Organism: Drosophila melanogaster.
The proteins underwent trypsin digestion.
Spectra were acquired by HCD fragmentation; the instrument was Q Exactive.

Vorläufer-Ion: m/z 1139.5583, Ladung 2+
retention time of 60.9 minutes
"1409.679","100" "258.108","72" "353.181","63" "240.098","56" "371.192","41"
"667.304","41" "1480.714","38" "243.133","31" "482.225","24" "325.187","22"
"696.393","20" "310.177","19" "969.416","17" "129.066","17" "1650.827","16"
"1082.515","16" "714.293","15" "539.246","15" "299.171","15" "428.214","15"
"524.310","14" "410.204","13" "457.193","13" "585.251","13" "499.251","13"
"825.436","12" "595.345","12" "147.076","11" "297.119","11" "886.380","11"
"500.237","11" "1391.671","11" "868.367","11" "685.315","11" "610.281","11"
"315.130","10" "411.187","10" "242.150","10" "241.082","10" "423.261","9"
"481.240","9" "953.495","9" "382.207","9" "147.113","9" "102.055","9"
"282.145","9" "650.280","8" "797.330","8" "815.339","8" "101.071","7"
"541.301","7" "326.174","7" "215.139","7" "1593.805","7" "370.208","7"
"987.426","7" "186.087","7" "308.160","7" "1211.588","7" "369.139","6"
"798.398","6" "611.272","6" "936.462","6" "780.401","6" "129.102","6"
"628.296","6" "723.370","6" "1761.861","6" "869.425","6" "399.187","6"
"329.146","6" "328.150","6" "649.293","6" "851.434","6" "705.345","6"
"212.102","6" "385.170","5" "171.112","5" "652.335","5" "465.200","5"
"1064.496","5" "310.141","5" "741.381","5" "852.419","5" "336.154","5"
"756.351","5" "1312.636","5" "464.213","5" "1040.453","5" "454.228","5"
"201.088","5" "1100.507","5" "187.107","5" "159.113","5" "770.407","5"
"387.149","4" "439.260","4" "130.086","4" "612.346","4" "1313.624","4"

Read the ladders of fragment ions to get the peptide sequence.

Taking the precursor at m/z 1139.5583 with its charge of 2+, we get a neutral mass of 2277.102 Da.

Series: y; read from: C-terminus; start: water plus a proton (19.018):
y1 147.113: +128.095 = K
y2 310.177: +163.064 = Y
y3 423.261: +113.084 = L/I
y4 524.310: +101.049 = T
y5 595.345: +71.035 = A
y6 696.393: +101.048 = T
y7 825.436: +129.043 = E
y8 953.495: +128.059 = Q
y10 1211.588: +258.093 = maybe E + E
y11 1312.636: +101.048 = T
y12 1409.679: +97.043 = P
y13 1480.714: +71.035 = A
y14 1593.805: +113.091 = L/I
y15 1650.827: +57.022 = G
Last y ion to MH+: 627.28 = an unassigned stretch

Beginning at a proton (1.007), read the b ions from the N-terminus:
b2 258.108: +257.101 = maybe A + W, or E + Q; order not shown
b3 371.192: +113.084 = L/I
b4 500.237: +129.045 = E
b5 628.296: +128.059 = Q
b6 685.315: +57.019 = G
b7 798.398: +113.083 = L/I
b8 869.425: +71.027 = A

These singly charged ions give only part of the sequence: <gap 257.101>LEQGLAPT<gap 258.093>QETATLYK. L = Leu or Ile.

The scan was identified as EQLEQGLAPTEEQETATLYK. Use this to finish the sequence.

- EQ: calculated 257.101, observed 257.101
- EE: calculated 258.085, observed 258.093
Whole peptide: calculated 2277.101 Da, measured 2277.102.

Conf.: 0.99
Labelled peaks: {"Imm-Q": 101.071, "a1": 102.055, "y1-H2O": 129.102, "y1-NH3": 130.086, "y1": 147.113, "int. GL": 171.112, "int. QG": 186.087, "int. TL": 215.139, "b2-H2O": 240.098, "b2-NH3": 241.082, "int. QL": 242.150, "int. LE": 243.133, "b2": 258.108, "int. EQG-H2O": 297.119, "int. QGL": 299.171, "int. PTE-H2O": 310.141, "y2": 310.177, "int. EQG": 315.130, "int. PTE": 328.150, "b3-H2O": 353.181, "int. EEQ-H2O": 369.139, "int. QGLA": 370.208, "b3": 371.192, "int. EEQ": 387.149, "int. APTE": 399.187, "y3": 423.261, "int. LEQG": 428.214, "int. PTEE": 457.193, "b4-H2O": 482.225, "int. QLEQ": 499.251, "b4": 500.237, "y4": 524.310, "int. PTEEQ": 585.251, "y5": 595.345, "b5-H2O": 610.281, "b5-NH3": 611.272, "b5": 628.296, "b6-H2O": 667.304, "b6": 685.315, "y6": 696.393, "y12(2+)": 705.345, "int. PTEEQE": 714.293, "a7": 770.407, "b7-H2O": 780.401, "b7": 798.398, "y7": 825.436, "b8-H2O": 851.434, "b8-NH3": 852.419, "b8": 869.425, "y8-NH3": 936.462, "y8": 953.495, "y10": 1211.588, "y11": 1312.636, "y12-H2O": 1391.671, "y12": 1409.679, "y13": 1480.714, "y14": 1593.805, "y15": 1650.827, "y16-NH3": 1761.861}